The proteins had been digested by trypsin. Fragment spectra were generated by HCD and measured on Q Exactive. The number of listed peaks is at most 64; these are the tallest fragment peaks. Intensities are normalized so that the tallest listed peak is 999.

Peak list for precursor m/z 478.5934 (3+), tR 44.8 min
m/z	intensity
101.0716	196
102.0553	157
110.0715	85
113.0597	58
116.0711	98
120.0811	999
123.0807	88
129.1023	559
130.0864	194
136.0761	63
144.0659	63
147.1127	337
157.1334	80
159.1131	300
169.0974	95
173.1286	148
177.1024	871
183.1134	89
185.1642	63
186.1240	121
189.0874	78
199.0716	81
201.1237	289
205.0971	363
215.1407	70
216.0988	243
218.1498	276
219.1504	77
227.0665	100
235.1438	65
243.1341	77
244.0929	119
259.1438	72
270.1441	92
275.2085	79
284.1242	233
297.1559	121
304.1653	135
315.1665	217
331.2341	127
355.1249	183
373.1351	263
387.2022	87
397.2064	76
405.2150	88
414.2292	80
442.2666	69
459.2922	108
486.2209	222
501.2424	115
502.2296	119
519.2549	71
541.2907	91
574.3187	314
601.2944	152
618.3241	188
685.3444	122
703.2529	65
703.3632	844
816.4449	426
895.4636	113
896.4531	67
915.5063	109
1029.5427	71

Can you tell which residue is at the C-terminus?
Residue: lysine (K).

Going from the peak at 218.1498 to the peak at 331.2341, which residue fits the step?
A gap of 113.0843 fits leucine or isoleucine (L/I), residue mass 113.0841.

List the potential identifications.
1. GFVTNVLEDQIAK (confidence 99%)

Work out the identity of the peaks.
m/z 147.1127: y1
m/z 218.1498: y2
m/z 331.2341: y3
m/z 459.2922: y4
m/z 574.3187: y5
m/z 703.3632: y6
m/z 816.4449: y7
m/z 915.5063: y8
m/z 205.0971: b2
m/z 304.1653: b3
m/z 405.2150: b4
m/z 519.2549: b5
m/z 618.3241: b6
m/z 129.1023: y1-H2O
m/z 130.0864: y1-NH3
m/z 201.1237: y2-NH3
m/z 442.2666: y4-NH3
m/z 685.3444: y6-H2O
m/z 387.2022: b4-H2O
m/z 501.2424: b5-H2O
m/z 502.2296: b5-NH3
m/z 601.2944: b6-NH3
m/z 177.1024: a2
m/z 215.1407: int LE-CO
m/z 216.0988: int TN
m/z 243.1341: int LE
m/z 244.0929: int DQ
m/z 297.1559: int VTN-H2O
m/z 315.1665: int VTN
m/z 355.1249: int EDQ-H2O
m/z 373.1351: int EDQ
m/z 486.2209: int LEDQ
m/z 101.0716: imm. Q
m/z 102.0553: imm. E
m/z 120.0811: imm. F